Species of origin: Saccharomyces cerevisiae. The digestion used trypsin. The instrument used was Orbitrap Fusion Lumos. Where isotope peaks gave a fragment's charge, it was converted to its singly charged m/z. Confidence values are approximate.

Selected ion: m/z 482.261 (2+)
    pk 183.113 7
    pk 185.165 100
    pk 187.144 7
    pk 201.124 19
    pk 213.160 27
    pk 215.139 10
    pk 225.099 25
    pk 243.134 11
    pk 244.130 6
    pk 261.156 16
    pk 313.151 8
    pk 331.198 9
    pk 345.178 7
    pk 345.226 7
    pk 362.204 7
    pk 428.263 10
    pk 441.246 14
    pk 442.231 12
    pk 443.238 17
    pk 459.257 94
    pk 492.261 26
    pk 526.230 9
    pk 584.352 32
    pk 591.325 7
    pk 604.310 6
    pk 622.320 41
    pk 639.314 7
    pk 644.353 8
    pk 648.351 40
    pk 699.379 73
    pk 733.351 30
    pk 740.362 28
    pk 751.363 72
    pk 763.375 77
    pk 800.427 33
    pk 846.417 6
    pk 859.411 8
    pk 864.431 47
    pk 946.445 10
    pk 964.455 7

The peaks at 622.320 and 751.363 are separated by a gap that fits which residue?
The separation is 129.043, consistent with glutamate (E) at residue mass 129.043.

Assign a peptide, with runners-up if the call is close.
VIEYPTNK (prob. 0.99)

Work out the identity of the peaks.
a2 (185.165), b2 (213.160), int IE-CO (215.139), int IE (243.134), y2-NH3 (244.130), y2 (261.156), int PTN (313.151), y3-NH3 (345.178), y3 (362.204), y4-H2O (441.246), y4-NH3 (442.231), y4 (459.257), y5-H2O (604.310), y5 (622.320), y6-H2O (733.351), y6 (751.363)

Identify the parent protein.
Exocyst complex component SEC6 (SEC6, P32844), residues 266 to 273.

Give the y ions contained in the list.
y2, y3, y4, y5 and y6.

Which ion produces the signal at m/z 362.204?
What appears at m/z 362.204 is y3, namely the last 3 residues (TNK), charge 1+.

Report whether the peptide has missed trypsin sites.
Zero.